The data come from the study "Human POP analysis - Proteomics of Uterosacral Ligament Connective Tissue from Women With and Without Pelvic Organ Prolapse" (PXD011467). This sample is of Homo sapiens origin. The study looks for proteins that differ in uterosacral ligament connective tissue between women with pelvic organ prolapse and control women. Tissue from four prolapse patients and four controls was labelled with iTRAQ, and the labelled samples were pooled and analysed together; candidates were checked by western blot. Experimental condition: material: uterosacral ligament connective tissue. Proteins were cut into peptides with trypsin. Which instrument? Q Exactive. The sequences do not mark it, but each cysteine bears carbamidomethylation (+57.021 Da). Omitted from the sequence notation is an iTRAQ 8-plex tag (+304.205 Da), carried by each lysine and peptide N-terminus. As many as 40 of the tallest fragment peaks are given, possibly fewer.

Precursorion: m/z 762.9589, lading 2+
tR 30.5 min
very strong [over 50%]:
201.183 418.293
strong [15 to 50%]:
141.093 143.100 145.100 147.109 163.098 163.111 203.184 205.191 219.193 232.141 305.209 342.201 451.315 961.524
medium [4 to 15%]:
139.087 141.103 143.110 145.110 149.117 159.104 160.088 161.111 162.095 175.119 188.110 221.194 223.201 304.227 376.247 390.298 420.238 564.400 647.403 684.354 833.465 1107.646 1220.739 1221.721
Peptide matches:
1) ITQDAQLK: 0.98
Molecular formula: C53[13C]14H117N17[15N]2O20
Theoretical neutral mass: 1523.9133 Da
Protein match: Corticosteroid-binding globulin (SERPINA6, P08185)
Residues: 334-341
Taxon: Homo sapiens
Neutral mass: 1523.903 Da
Stretches of unproven order: T2-Q3, D4-A5
Assigned peaks: 305.209: cleaved tag | 390.298: a(1) | 418.293: b(1) | 451.315: y(1) | 564.400: y(2) | 647.403: b(3) | 833.465: b(5) | 961.524: b(6) | 1107.646: y(7)